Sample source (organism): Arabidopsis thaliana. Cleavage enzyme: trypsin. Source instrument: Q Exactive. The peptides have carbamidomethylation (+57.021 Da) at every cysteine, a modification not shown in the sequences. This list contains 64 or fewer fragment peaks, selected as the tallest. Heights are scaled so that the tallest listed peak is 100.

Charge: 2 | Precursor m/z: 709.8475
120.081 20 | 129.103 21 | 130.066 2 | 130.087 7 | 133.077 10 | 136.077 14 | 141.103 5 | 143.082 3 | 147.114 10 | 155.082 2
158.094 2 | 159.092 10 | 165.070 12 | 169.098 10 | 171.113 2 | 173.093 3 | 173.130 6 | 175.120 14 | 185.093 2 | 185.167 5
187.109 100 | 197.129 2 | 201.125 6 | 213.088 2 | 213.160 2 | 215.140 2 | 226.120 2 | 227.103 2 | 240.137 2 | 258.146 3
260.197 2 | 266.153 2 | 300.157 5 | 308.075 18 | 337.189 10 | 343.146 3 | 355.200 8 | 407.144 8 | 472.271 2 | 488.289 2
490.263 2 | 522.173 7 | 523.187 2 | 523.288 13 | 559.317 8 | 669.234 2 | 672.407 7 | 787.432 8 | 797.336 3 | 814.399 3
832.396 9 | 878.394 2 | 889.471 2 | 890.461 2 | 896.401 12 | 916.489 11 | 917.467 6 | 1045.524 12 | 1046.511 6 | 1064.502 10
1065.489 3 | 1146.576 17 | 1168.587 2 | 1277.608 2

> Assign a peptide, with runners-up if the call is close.
M[Oxidation]CVDFKVPAPAPA (near certain)

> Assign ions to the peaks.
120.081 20 [F immonium] | 129.103 21 [?] | 130.066 2 [?] | 130.087 7 [?] | 133.077 10 [?] | 136.077 14 [?] | 141.103 5 [?] | 143.082 3 [?] | 147.114 10 [?] | 155.082 2 [?]
158.094 2 [?] | 159.092 10 [?] | 165.070 12 [?] | 169.098 10 [y2-18] | 171.113 2 [?] | 173.093 3 [?] | 173.130 6 [?] | 175.120 14 [?] | 185.093 2 [?] | 185.167 5 [?]
187.109 100 [y2] | 197.129 2 [VP internal] | 201.125 6 [?] | 213.088 2 [?] | 213.160 2 [?] | 215.140 2 [?] | 226.120 2 [?] | 227.103 2 [?] | 240.137 2 [y3-18] | 258.146 3 [y3]
260.197 2 [?] | 266.153 2 [PAP internal] | 300.157 5 [?] | 308.075 18 [b2] | 337.189 10 [y4-18] | 343.146 3 [b3-64] | 355.200 8 [y4] | 407.144 8 [b3] | 472.271 2 [?] | 488.289 2 [?]
490.263 2 [?] | 522.173 7 [b4] | 523.187 2 [?] | 523.288 13 [y6] | 559.317 8 [?] | 669.234 2 [b5] | 672.407 7 [?] | 787.432 8 [?] | 797.336 3 [b6] | 814.399 3 [?]
832.396 9 [?] | 878.394 2 [b7-18] | 889.471 2 [?] | 890.461 2 [?] | 896.401 12 [b7] | 916.489 11 [?] | 917.467 6 [?] | 1045.524 12 [?] | 1046.511 6 [?] | 1064.502 10 [b9]
1065.489 3 [?] | 1146.576 17 [?] | 1168.587 2 [b11-64] | 1277.608 2 [?]